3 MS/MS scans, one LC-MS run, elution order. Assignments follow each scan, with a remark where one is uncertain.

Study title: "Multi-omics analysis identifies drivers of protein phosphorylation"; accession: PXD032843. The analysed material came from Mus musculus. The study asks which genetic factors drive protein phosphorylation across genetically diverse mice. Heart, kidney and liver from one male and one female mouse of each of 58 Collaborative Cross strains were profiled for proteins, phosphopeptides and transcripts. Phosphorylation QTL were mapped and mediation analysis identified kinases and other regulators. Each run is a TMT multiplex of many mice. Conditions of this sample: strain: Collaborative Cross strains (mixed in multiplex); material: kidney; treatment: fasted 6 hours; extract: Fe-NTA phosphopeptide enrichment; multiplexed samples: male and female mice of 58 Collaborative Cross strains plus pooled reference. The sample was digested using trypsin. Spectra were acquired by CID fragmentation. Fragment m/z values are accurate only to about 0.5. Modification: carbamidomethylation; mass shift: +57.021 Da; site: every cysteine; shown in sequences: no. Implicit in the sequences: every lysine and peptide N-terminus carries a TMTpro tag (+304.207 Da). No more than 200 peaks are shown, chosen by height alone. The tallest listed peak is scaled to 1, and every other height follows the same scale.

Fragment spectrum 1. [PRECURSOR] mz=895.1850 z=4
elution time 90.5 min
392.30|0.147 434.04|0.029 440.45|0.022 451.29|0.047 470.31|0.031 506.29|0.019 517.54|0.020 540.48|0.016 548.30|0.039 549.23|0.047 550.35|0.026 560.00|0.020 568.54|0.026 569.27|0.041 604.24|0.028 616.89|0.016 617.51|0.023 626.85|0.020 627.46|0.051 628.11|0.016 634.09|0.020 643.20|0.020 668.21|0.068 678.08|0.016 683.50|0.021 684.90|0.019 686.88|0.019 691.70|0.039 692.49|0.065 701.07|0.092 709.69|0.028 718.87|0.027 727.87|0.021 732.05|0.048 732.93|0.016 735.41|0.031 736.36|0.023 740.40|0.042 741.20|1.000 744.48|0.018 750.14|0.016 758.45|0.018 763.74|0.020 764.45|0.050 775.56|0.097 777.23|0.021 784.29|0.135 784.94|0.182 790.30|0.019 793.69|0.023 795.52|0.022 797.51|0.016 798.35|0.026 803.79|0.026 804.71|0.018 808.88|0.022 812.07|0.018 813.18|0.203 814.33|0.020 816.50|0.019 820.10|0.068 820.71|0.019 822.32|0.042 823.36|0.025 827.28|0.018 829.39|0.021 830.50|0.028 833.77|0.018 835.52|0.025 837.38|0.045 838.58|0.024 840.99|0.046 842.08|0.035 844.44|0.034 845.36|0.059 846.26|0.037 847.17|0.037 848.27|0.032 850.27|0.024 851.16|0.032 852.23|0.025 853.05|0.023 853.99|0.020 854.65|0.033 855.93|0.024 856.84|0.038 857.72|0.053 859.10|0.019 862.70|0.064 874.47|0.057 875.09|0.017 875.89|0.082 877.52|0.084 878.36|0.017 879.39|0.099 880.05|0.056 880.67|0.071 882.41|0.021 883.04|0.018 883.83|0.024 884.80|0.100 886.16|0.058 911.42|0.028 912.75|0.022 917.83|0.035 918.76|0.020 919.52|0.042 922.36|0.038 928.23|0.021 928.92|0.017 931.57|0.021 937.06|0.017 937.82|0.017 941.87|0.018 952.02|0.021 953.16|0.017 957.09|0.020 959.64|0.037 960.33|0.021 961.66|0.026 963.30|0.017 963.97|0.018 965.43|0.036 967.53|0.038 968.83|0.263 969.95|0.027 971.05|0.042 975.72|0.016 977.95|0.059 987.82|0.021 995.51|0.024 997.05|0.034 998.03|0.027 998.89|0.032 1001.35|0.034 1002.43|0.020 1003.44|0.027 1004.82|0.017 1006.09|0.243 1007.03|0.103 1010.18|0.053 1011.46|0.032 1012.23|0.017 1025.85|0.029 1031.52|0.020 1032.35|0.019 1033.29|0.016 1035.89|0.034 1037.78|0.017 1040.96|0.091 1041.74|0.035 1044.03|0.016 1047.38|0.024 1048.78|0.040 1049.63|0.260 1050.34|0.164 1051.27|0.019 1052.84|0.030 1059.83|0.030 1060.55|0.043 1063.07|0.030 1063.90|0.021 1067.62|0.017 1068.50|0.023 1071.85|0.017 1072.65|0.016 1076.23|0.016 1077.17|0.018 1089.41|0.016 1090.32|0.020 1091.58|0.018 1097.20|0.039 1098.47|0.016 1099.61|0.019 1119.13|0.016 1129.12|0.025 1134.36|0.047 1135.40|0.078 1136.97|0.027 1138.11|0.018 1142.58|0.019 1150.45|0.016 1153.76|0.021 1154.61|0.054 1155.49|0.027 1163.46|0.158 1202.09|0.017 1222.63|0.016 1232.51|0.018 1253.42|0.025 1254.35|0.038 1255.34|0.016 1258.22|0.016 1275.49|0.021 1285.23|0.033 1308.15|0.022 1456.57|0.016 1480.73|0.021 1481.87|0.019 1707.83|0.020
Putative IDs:
1. SPGAFDMSGVGGSLAESVGSPPPAATPT[Phospho]PTPPTR: 0.40
2. SPGAFDMSGVGGSLAESVGSPPPAAT[Phospho]PTPTPPTR: 0.35
3. SPGAFDMSGVGGSLAESVGSPPPAATPTPT[Phospho]PPTR: 0.15
These differ only in where the modification sits.
Assigned peaks under the best match:
m/z 470.31: y4
m/z 1047.38: y9
m/z 1480.73: y14
m/z 741.20: y14++
m/z 392.30: b1
m/z 764.45: b5
m/z 879.39: b6
m/z 1049.63: b20++
m/z 784.29: y15++ or b14++
m/z 813.18: y16++ or y17-H3PO4++
m/z 968.83: b18-H2O++ or b18-NH3++
m/z 1006.09: y20++ or b19++
m/z 1040.96: b20-H2O++ or b20-NH3++
m/z 1163.46: y24++ or y25-H3PO4++
m/z 1481.87: y14 13C

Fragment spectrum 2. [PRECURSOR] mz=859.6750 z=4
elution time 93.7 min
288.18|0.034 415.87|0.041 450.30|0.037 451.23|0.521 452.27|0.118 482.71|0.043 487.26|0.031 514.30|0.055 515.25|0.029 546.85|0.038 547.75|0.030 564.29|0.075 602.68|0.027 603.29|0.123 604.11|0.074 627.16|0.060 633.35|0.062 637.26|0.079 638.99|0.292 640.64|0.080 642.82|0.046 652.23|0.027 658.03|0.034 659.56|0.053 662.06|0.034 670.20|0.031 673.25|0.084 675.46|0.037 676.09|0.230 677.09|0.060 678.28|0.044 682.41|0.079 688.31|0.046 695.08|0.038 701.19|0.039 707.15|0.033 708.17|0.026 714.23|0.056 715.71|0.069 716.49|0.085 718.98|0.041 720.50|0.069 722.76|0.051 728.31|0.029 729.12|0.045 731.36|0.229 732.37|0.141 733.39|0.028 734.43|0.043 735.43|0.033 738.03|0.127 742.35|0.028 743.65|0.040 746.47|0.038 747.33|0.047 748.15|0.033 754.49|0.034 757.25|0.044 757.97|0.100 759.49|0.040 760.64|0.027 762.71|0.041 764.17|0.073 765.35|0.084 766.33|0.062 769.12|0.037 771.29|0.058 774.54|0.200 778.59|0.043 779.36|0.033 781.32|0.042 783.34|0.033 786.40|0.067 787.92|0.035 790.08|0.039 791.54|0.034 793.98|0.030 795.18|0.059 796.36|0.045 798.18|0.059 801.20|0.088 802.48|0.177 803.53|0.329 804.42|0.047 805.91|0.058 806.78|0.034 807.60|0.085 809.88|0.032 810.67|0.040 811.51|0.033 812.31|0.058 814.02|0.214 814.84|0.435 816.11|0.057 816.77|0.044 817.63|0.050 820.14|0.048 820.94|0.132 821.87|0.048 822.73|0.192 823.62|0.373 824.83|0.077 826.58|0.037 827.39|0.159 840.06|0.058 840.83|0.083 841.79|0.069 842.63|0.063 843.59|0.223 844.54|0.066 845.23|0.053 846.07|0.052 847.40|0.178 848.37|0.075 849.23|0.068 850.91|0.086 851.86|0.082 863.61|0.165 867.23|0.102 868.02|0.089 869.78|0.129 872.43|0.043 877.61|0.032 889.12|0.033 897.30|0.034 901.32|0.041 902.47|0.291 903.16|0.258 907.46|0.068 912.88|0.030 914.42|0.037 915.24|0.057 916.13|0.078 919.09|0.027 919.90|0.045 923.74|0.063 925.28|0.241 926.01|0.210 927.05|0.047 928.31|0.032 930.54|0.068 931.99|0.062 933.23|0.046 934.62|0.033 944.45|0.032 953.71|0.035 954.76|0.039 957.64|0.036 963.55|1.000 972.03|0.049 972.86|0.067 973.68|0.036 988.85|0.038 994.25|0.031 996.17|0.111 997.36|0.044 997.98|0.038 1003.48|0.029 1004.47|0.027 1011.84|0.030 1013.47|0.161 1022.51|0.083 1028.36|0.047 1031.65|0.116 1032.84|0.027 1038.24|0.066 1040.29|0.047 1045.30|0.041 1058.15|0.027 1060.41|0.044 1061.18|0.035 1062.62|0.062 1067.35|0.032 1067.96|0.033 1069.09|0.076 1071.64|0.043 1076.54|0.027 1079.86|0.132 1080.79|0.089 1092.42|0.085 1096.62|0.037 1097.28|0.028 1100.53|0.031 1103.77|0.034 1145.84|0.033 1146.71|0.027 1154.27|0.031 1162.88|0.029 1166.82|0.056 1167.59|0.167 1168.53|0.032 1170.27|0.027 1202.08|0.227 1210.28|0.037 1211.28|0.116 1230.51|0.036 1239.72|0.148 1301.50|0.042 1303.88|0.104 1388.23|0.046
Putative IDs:
1. AEDSGAEQLASEIEPSREESWVS[Phospho]IK: 0.95
Assigned peaks:
m/z 451.23: y1
m/z 731.36: y3
m/z 1092.42: b8
m/z 803.53: b13++
m/z 1303.88: b21++
m/z 963.55: y13-H2O++
m/z 1031.65: y15-H3PO4++
m/z 738.03: b12-H2O++
m/z 452.27: y1 13C
m/z 732.37: y3 13C

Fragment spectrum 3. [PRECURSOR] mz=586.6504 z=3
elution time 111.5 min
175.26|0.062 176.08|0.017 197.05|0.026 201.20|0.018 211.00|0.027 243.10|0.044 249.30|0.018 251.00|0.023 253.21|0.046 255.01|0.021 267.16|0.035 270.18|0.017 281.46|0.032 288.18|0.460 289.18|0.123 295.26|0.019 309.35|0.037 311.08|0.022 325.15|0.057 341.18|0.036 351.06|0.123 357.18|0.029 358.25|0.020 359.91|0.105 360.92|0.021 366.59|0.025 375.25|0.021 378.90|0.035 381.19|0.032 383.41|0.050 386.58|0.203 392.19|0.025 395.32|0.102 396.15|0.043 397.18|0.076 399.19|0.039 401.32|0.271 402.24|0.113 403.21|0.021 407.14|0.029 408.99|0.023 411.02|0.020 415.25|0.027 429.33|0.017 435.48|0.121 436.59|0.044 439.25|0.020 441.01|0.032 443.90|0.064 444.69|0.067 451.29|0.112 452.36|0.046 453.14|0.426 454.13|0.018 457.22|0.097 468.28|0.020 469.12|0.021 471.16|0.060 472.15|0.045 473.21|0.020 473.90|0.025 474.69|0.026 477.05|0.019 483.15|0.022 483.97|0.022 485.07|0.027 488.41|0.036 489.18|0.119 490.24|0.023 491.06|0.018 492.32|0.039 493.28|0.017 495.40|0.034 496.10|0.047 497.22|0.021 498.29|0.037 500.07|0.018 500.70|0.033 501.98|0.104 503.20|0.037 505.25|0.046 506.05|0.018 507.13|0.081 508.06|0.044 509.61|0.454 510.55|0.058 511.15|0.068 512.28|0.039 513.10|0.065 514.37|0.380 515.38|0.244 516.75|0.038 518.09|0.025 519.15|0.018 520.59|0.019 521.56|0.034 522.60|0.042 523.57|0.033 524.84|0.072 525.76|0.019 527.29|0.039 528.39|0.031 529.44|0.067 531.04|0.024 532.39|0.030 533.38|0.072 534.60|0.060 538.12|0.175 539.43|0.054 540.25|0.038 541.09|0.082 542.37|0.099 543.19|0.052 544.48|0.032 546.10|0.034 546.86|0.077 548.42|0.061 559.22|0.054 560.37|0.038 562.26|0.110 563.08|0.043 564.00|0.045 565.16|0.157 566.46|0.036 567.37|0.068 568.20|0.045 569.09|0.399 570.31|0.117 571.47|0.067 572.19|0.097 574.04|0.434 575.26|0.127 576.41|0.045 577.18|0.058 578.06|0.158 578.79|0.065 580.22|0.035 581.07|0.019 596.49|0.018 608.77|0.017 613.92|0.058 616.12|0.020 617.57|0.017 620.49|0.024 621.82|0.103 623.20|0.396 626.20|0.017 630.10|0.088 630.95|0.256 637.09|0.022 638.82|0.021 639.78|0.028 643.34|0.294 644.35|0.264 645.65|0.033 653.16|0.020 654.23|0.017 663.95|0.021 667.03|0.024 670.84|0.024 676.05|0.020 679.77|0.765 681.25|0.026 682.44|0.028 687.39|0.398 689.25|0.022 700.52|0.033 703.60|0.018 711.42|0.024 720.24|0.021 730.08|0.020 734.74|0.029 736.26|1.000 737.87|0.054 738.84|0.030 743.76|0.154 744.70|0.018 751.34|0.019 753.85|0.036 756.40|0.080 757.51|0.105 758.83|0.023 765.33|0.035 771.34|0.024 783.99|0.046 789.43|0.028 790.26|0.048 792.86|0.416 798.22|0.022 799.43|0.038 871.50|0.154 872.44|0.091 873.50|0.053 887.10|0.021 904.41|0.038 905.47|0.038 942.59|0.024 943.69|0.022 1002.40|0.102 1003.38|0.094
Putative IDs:
1. SLGS[Phospho]SADLELLLR: 0.50
2. SLGSS[Phospho]ADLELLLR: 0.45
These differ only in where the modification sits.
Assigned peaks under the best match:
m/z 288.18: y2
m/z 401.32: y3
m/z 514.37: y4
m/z 643.34: y5
m/z 756.40: y6
m/z 871.50: y7
m/z 942.59: y8
m/z 392.19: b1
m/z 562.26: b3
m/z 1002.40: b7
m/z 501.98: b7++
m/z 623.20: b9++
m/z 679.77: b10++
m/z 736.26: b11++
m/z 792.86: b12++
m/z 789.43: b6-H3PO4
m/z 395.32: b6-H3PO4++
m/z 904.41: b7-H3PO4
m/z 509.61: b8-H3PO4++
m/z 574.04: b9-H3PO4++
m/z 563.08: b3 13C
m/z 872.44: y7 13C